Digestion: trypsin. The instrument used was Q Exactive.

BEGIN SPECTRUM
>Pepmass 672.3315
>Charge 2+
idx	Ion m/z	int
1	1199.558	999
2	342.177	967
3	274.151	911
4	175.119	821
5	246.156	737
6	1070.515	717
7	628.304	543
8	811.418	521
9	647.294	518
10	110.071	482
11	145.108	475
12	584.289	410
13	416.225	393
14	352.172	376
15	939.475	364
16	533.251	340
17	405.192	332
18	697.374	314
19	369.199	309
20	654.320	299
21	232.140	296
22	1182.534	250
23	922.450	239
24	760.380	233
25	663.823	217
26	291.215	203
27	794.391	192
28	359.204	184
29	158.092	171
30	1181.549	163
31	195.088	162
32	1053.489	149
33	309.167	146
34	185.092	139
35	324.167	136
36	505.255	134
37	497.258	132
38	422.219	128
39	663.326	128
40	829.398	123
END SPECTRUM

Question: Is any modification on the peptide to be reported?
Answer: Yes, it carries an iTRAQ 4-plex tag on the N-terminus.

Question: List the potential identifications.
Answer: [iTRAQ4plex]-EMQNLSQHGR (0.99)

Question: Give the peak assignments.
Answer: 110.07 [H immonium], 145.11 [intact tag], 158.09 [y1-NH3], 175.12 [y1], 195.09 [int HG], 232.14 [y2], 246.16 [a1], 274.15 [b1], 352.17 [y3-NH3], 369.20 [y3], 405.19 [b2], 497.26 [y4], 505.26 [a3], 533.25 [b3], 584.29 [y5], 647.29 [b4], 663.33 [precursor-H2O^2], 663.82 [precursor-NH3^2], 697.37 [y6], 760.38 [b5], 794.39 [y7-NH3], 811.42 [y7], 829.40 [b6-H2O], 922.45 [y8-NH3], 939.48 [y8], 1053.49 [y9-NH3], 1070.52 [y9]

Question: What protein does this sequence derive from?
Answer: Secretory carrier-associated membrane protein 1 (Scamp1, Q8K021), residues 107 to 116.